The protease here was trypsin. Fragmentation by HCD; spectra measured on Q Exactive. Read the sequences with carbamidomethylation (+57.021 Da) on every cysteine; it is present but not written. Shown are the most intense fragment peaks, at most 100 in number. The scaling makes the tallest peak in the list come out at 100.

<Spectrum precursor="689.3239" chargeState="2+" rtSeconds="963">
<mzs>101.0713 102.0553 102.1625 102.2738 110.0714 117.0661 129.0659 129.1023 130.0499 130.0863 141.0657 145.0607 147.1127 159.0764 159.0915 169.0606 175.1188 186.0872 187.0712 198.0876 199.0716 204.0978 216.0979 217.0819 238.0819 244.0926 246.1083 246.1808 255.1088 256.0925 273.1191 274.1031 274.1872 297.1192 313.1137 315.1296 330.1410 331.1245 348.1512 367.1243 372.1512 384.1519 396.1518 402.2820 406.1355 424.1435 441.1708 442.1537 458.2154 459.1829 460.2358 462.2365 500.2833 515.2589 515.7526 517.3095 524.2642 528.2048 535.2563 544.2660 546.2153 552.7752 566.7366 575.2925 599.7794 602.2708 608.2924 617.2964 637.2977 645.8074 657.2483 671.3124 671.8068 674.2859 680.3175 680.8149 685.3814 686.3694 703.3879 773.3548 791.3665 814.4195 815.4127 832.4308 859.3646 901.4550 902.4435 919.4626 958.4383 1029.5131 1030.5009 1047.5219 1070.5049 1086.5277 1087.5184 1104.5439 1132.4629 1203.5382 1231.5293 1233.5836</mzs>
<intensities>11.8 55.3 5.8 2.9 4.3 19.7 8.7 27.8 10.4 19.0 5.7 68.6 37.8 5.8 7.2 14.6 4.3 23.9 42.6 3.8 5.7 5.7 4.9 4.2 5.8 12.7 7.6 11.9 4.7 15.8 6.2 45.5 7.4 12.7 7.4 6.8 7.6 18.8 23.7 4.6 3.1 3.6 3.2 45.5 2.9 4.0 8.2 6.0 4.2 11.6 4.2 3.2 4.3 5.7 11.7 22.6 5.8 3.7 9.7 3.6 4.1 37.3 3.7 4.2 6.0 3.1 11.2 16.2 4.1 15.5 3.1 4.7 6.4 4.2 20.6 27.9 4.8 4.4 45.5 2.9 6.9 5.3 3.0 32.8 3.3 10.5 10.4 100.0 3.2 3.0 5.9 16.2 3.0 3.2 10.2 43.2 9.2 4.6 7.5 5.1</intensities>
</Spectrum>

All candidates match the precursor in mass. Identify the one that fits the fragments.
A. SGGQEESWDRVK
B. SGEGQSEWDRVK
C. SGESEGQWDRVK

SGEGQSEWDRVK (B). In terms of matched b and y ions, the counts are 16 for A, 23 for B and 15 for C.

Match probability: 0.99
Fragment ions: Q immonium = 101.0713; E immonium = 102.0553; a2 = 117.0661; y1-H2O = 129.1023; y1-NH3 = 130.0863; b2 = 145.0607; y1 = 147.1127; internal GE-CO = 159.0764; W immonium = 159.0915; internal GE-H2O = 169.0606; internal GQ = 186.0872; internal GE = 187.0712; internal QS-H2O = 198.0876; internal SE-H2O = 199.0716; internal QS = 216.0979; internal SE = 217.0819; internal GEG = 244.0926; a3 = 246.1083; y2 = 246.1808; internal GQS-H2O = 255.1088; b3-H2O = 256.0925; internal GQS = 273.1191; b3 = 274.1031; internal EGQ-H2O = 297.1192; b4-H2O = 313.1137; internal EGQ = 315.1296; b4 = 331.1245; internal GEGQ = 372.1512; y3 = 402.2820; b5-H2O = 441.1708; b5-NH3 = 442.1537; internal WDR = 458.2154; b5 = 459.1829; y7 2+ = 460.2358; y4-NH3 = 500.2833; y8-H2O 2+ = 515.2589; y8-NH3 2+ = 515.7526; y4 = 517.3095; y8 2+ = 524.2642; b6-H2O = 528.2048; y9-NH3 2+ = 544.2660; b6 = 546.2153; y9 2+ = 552.7752; b10 2+ = 566.7366; y10-H2O 2+ = 608.2924; y10 2+ = 617.2964; y11-NH3 2+ = 637.2977; y11 2+ = 645.8074; b7-H2O = 657.2483; precursor-H2O 2+ = 680.3175; precursor-NH3 2+ = 680.8149; y5-H2O = 685.3814; y5 = 703.3879; y6-H2O = 814.4195; y6 = 832.4308; y7-H2O = 901.4550; y7-NH3 = 902.4435; y7 = 919.4626; y8-H2O = 1029.5131; y8-NH3 = 1030.5009; y8 = 1047.5219; y9-H2O = 1086.5277; y9-NH3 = 1087.5184; y9 = 1104.5439; b10 = 1132.4629; a11 = 1203.5382; b11 = 1231.5293; y10 = 1233.5836